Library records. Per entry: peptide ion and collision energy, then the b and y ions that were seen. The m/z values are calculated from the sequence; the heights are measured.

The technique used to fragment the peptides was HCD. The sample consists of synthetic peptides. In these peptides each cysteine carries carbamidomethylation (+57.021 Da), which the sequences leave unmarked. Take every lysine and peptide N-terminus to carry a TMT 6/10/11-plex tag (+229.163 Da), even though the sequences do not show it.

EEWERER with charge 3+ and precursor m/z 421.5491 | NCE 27
[175.119, 400] y_1; [230.635, 360] y_3^2; [295.156, 40] y_4^2; [304.162, 120] y_2
[359.213, 230] b_1; [388.196, 1000] y_5^2; [452.717, 240] y_6^2; [460.263, 130] y_3
[480.243, 150] b_5^2; [488.255, 760] b_2; [544.764, 460] b_6^2; [674.335, 160] b_3
[803.377, 90] b_4

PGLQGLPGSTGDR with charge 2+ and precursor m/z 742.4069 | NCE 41
[175.119, 1000] y_1; [290.146, 40] y_2; [347.167, 60] y_3; [384.244, 410] b_2
[448.215, 70] y_4; [497.328, 320] b_3; [535.247, 40] y_5; [592.269, 30] y_6
[625.387, 370] b_4; [682.409, 740] b_5; [689.321, 430] y_7; [795.493, 310] b_6
[802.405, 30] y_8; [859.427, 210] y_9; [949.567, 30] b_8; [987.485, 90] y_10
[1100.569, 60] y_11; [1157.591, 90] y_12

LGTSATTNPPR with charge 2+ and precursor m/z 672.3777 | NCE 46
[175.119, 824] y_1; [272.172, 255] y_2; [343.254, 529] b_1; [369.224, 1000] y_3
[400.276, 294] b_2; [483.267, 157] y_4; [501.323, 353] b_3; [584.315, 137] y_5
[588.355, 627] b_4; [659.393, 647] b_5; [685.363, 118] y_6; [756.400, 118] y_7
[760.440, 392] b_6; [861.488, 196] b_7; [944.480, 59] y_9; [975.531, 235] b_8
[1001.501, 314] y_10

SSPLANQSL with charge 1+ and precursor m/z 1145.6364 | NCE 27
[317.202, 190] b_1; [347.193, 20] y_3; [404.234, 690] b_2; [461.235, 40] y_4
[501.287, 20] b_3; [532.273, 30] y_5; [614.371, 740] b_4; [685.408, 1000] b_5
[742.409, 640] y_7; [799.451, 640] b_6; [829.441, 260] y_8; [927.510, 840] b_7
[1014.542, 520] b_8

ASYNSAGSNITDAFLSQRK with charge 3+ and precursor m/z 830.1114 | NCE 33
[301.207, 500] b_1; [330.721, 31] y_3^2; [374.237, 62] y_4^2; [376.276, 688] y_1
[388.239, 438] b_2; [430.779, 62] y_5^2; [504.314, 62] y_6^2; [532.377, 31] y_2
[539.832, 1000] y_7^2; [551.303, 250] b_3; [597.346, 62] y_8^2; [647.869, 62] y_9^2
[660.435, 62] y_3; [665.346, 531] b_4; [704.411, 62] y_10^2; [747.467, 188] y_4
[752.378, 438] b_5; [761.433, 62] y_11^2; [804.949, 31] y_12^2; [823.415, 375] b_6
[833.460, 125] y_13^2; [860.552, 156] y_5; [868.978, 94] y_14^2; [880.436, 312] b_7
[912.494, 94] y_15^2; [967.468, 219] b_8; [969.516, 94] y_16^2; [1007.620, 188] y_6
[1051.047, 62] y_17^2; [1057.029, 31] b_18^2; [1078.657, 500] y_7; [1081.511, 500] b_9
[1094.563, 62] y_18^2; [1193.684, 219] y_8; [1294.732, 344] y_9; [1407.816, 94] y_10
[1410.670, 219] b_12; [1481.707, 31] b_13; [1521.859, 94] y_11; [1608.891, 31] y_12
[1665.912, 156] y_13; [1736.949, 62] y_14; [1823.981, 62] y_15